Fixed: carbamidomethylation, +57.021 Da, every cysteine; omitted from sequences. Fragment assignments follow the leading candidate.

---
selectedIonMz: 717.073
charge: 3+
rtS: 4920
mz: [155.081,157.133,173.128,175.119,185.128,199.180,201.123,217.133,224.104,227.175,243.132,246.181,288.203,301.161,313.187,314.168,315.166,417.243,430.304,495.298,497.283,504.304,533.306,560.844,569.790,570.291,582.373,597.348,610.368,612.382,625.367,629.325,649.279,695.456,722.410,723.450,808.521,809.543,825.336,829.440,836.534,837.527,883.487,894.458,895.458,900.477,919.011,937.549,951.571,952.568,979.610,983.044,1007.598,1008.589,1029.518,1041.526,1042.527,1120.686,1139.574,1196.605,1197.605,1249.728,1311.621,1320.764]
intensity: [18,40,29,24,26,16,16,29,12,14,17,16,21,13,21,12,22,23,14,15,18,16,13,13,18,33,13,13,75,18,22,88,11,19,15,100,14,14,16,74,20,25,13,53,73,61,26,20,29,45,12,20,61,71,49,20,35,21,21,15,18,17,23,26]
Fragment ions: 175.119 is y1, 288.203 is y2, 417.243 is y3, 629.325 is y5, 315.166 is y5^2+, 829.440 is y7, 900.477 is y8, 1029.518 is y9, 883.487 is y16^2+, 919.011 is y17^2+, 983.044 is y18^2+, 185.128 is b2, 313.187 is b3, 597.348 is b6, 1007.598 is b10, 504.304 is b10^2+, 1120.686 is b11, 560.844 is b11^2+, 1249.728 is b12, 625.367 is b12^2+, 1320.764 is b13, 495.298 is b10-H2O^2+, 157.133 is a2, 979.610 is a10, 173.128 is internal LS-CO, 199.180 is internal LL-CO, 201.123 is internal LS, 227.175 is internal LL, 243.132 is internal LE, 314.168 is internal LEA
Peptide call: ALQAGRPLSLLEAISPDELR (confidence 99%)
Molecular formula: C94H161N27O30
Cleavages seen: 12 of 19
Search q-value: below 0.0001
Source protein: Letm1 RBD domain-containing protein (Esi_0052_0006, D8LP03)
Residues: 138-157
Neutral mass: 2148.197 Da
Probable co-eluting peptide: SGRPVILIDGPFGDYEALVK, 3+, precursor 716.05. Ions: 246.181 is y2, 301.161 is b3, 430.304 is y4, 497.283 is b5, 610.368 is b6, 722.410 is y6, 723.450 is b7, 836.534 is b8, 894.458 is y8, 1008.589 is b10, 1041.526 is y9

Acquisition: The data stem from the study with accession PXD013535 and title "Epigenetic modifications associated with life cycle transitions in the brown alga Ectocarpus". Material from Ectocarpus siliculosus was analysed. The sample: strain: Ec32; material: histones from isolated nuclei; extract: acid-extracted histones, SDS-PAGE gel band, protease digest. The digestion used trypsin. Run on Q Exactive HF-X, fragmented with HCD.